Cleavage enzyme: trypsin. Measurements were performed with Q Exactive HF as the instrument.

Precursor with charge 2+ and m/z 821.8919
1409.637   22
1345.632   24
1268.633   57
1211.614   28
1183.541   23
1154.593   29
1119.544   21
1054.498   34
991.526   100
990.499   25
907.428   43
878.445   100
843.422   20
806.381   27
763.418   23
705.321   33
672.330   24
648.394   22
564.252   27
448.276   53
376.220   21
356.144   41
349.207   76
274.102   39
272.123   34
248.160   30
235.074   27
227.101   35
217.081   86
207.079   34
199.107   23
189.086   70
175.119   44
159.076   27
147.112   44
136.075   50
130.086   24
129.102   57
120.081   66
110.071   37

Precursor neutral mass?
Take the m/z, subtract 1.00728, multiply what remains by 2, and you get 1641.769 Da.

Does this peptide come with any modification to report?
Modifications to report: none.

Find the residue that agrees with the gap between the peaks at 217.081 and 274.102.
The peaks are 57.021 apart, matching glycine (G) with residue mass 57.021.

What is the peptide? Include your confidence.
SEGTGGYIDDTVVTTK
Confidence in the match: 99%
Other possibilities: n/a

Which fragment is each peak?
129.10 → y(1)-H2O
130.09 → y(1)-NH3
136.08 → Imm-Y
147.11 → y(1)
159.08 → internal-GT
189.09 → a(2)
217.08 → b(2)
248.16 → y(2)
274.10 → b(3)
349.21 → y(3)
448.28 → y(4)
648.39 → y(6)
763.42 → y(7)
878.45 → y(8)
991.53 → y(9)
1154.59 → y(10)
1211.61 → y(11)
1268.63 → y(12)